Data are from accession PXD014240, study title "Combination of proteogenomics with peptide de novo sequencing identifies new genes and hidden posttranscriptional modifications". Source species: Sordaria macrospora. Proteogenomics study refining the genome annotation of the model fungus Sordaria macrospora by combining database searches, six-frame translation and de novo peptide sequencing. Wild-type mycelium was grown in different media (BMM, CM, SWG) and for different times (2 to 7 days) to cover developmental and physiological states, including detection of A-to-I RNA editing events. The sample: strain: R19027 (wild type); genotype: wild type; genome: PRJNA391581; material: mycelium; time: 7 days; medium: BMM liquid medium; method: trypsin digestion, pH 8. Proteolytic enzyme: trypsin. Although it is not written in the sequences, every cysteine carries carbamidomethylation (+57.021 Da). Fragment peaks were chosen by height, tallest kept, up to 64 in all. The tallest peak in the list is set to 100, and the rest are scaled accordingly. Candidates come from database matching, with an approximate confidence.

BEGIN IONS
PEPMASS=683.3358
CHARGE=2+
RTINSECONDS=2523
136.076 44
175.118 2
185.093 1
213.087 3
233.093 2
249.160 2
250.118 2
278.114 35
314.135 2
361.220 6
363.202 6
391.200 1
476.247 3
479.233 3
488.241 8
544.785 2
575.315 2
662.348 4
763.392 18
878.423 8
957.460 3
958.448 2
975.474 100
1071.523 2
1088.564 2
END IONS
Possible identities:
- GGYLPDTSVDSVR (0.99)
Formula: C58H92N16O22; Mass error: -0.1 ppm; Share of listed intensity explained: 96%; Cleavages seen: 9 of 12; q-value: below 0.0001; Measured neutral mass: 1364.657 Da
Annotation: immonium Y (136.08); y1+ (175.12); internal PD-CO (185.09); internal PD (213.09); a3+ (250.12); b3+ (278.11); internal PDT (314.14); y3+ (361.22); a4+ (363.20); b4+ (391.20); y4+ (476.25); y9-H2O++ (479.23); y10++ (544.79); y5+ (575.32); y6+ (662.35); y7+ (763.39); y8+ (878.42); y9-H2O+ (957.46); y9-NH3+ (958.45); y9+ (975.47); y10-NH3+ (1071.52); y10+ (1088.56)